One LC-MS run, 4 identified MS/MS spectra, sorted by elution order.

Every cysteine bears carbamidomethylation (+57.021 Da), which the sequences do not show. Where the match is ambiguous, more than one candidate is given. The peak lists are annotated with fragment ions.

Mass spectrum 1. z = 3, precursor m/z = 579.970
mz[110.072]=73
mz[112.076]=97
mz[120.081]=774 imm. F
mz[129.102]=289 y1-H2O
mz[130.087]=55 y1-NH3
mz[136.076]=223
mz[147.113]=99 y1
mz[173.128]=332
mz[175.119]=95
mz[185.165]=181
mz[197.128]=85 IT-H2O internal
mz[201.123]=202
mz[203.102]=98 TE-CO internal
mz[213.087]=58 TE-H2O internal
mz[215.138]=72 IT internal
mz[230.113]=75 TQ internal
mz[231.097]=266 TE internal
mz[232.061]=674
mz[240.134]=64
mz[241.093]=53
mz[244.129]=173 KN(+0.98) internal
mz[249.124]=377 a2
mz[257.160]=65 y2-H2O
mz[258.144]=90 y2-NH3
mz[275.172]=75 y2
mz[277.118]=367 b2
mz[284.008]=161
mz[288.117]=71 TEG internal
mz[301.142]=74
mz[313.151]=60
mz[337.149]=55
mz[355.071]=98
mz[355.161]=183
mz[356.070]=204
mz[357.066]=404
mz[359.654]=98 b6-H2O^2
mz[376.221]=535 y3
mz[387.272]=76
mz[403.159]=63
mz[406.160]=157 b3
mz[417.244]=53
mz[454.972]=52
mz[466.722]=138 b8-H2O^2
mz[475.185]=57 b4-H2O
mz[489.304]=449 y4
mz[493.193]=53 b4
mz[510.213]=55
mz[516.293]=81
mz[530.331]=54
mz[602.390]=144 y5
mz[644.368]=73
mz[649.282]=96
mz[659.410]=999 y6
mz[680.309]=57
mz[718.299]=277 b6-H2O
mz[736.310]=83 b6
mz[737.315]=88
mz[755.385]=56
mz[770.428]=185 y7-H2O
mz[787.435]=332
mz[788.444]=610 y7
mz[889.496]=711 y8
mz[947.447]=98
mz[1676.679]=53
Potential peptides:
1. FEESKN(+0.98)ITEGLLTQK | 0.98

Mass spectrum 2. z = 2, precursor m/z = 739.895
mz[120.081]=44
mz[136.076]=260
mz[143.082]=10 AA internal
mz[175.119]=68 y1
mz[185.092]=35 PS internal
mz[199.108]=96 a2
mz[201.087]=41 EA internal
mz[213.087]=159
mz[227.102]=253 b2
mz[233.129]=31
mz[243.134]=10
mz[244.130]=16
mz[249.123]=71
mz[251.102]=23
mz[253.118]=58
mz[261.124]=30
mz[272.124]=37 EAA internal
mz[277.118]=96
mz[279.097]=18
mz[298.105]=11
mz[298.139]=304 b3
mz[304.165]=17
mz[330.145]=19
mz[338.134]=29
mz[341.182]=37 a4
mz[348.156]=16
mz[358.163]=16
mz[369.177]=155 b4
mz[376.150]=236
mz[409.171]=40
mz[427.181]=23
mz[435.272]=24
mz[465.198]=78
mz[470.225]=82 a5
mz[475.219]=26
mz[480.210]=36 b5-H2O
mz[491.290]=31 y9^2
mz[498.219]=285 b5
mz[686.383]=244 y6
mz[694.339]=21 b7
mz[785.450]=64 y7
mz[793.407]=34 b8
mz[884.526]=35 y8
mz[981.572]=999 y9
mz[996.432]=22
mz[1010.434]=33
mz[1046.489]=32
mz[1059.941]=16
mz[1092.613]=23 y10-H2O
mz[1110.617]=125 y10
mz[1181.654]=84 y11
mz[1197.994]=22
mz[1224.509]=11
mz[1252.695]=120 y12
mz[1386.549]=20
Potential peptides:
1. PEAAEPVVPSLVDR | 0.99
From protein: Protein Abitram (ABITRAM, Q9NX38)

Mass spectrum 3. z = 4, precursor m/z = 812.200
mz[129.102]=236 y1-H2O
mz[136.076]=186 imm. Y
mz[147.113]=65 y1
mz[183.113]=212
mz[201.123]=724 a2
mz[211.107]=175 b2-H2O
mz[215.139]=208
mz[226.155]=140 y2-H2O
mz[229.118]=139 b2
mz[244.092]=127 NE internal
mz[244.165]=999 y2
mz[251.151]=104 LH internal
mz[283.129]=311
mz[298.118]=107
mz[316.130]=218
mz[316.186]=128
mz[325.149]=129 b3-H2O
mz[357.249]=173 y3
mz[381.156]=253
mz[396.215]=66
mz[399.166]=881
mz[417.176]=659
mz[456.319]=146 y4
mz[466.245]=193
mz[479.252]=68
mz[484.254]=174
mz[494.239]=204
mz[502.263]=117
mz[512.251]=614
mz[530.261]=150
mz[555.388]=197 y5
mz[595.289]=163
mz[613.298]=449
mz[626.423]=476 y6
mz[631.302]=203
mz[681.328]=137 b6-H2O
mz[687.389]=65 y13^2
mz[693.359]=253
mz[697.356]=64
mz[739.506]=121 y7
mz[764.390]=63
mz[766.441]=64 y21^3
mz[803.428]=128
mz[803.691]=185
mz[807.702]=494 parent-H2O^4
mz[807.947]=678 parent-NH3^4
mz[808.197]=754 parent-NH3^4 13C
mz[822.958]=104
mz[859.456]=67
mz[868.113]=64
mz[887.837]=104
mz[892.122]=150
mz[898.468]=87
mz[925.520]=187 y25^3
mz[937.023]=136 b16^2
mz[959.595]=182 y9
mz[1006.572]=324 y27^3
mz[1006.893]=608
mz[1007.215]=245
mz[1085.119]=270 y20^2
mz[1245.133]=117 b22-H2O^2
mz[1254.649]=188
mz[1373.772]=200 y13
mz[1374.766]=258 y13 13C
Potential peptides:
1. EVNENILHKPSILQEKPSTEGYIAVVLPK | 0.90
From protein: Protein Abitram (ABITRAM, Q9NX38)

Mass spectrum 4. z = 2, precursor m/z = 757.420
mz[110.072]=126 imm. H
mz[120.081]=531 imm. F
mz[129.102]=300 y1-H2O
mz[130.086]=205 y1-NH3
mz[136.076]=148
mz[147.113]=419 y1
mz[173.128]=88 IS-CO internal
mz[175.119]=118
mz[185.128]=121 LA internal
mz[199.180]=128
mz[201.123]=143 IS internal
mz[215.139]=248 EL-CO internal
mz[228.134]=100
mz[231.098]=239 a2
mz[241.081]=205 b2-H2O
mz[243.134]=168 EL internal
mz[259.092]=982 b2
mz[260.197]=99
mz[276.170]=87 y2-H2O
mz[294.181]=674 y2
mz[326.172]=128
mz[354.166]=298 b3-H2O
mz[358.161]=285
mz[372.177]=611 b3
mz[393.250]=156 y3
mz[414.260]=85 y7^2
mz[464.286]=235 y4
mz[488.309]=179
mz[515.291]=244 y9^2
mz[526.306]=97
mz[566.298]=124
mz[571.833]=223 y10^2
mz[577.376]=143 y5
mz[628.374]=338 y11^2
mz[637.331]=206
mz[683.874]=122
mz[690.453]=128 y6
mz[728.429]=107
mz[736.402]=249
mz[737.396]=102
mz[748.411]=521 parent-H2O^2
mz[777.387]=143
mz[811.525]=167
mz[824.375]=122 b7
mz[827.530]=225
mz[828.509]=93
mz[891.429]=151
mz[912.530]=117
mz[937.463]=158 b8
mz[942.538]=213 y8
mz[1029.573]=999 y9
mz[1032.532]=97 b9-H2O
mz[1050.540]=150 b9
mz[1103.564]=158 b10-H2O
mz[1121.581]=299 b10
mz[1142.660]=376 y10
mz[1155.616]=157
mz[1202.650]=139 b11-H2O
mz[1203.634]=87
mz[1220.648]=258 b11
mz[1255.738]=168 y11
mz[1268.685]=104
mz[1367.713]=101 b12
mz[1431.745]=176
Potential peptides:
1. EELISDHLLAVFK | 0.99
From protein: tRNA pseudouridine synthase Pus10 (PUS10, Q3MIT2)

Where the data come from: Sample from Homo sapiens. The spectra were recorded with HCD fragmentation.